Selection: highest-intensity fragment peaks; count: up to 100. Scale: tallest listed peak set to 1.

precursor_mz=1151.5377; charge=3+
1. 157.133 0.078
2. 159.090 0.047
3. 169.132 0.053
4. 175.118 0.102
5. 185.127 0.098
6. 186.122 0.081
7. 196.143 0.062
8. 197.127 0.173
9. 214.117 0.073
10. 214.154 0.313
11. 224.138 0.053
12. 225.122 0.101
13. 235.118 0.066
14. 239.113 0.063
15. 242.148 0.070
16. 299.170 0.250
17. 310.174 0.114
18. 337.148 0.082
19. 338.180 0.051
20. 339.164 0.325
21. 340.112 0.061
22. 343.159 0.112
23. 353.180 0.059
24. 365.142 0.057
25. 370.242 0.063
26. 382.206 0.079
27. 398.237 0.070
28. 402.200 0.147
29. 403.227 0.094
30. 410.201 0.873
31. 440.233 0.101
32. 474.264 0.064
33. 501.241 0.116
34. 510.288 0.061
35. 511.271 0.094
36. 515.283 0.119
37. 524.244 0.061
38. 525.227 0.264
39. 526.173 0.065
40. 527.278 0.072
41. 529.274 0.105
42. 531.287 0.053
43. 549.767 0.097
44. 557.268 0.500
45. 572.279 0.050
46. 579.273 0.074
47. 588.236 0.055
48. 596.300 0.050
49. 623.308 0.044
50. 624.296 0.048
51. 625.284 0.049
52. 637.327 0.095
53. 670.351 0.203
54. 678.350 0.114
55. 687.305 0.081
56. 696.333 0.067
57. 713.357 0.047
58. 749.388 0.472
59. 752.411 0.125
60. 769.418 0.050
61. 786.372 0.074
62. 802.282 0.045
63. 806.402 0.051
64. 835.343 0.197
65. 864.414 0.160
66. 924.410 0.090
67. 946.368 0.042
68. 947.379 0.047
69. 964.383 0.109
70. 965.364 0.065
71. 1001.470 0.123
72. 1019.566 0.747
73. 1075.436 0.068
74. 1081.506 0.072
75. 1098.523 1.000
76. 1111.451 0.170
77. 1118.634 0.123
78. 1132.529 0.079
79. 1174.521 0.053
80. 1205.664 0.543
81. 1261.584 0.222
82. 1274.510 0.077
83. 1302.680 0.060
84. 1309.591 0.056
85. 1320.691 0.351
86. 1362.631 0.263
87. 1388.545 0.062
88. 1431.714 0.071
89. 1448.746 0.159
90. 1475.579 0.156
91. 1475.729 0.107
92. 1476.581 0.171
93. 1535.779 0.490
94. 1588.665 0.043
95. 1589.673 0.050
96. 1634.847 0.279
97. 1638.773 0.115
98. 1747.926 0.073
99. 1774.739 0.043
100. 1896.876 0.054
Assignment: QIENGVVDAYTHVMEQYLTYPHDAFLQDR
Match confidence: 0.90
Competing matches: -
Elemental formula: C154H226N40O49S | Calculated monoisotopic mass: 3451.6143 Da | Share of listed intensity explained: 29% | Backbone bonds with an ion: 12 of 28 | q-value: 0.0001 | Source protein: Iron-containing alcohol dehydrogenase (Fjoh_0760, A5FLW9) | Location: 185-213 | Precursor neutral mass: 3451.591 Da | Residues whose order the peaks leave open: Q1-I2, E3-Q16, L26-D28
Ion assignments:
m/z 1098.523: y9
m/z 749.388: y6
m/z 214.154: a2
m/z 525.227: b5-NH3
m/z 1362.631: y11
m/z 1261.584: y10
m/z 864.414: y7
m/z 1001.470: y8
m/z 501.241: y8^2
m/z 1638.773: y13
m/z 678.350: y5
m/z 1475.729: y12
m/z 175.118: y1
m/z 225.122: b2-NH3
m/z 549.767: y9^2
m/z 1081.506: y9-NH3
m/z 242.148: b2
m/z 524.244: b5-H2O
m/z 353.180: b3-H2O
m/z 224.138: b2-H2O
m/z 531.287: y4
m/z 338.180: int(THV)
m/z 624.296: b6-NH3
m/z 623.308: b6-H2O

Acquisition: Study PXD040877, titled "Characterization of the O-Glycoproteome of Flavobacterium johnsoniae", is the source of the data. The analysed material came from Flavobacterium johnsoniae UW101. Proteolytic enzyme: trypsin. The experiment used Orbitrap Fusion Lumos as its mass spectrometer.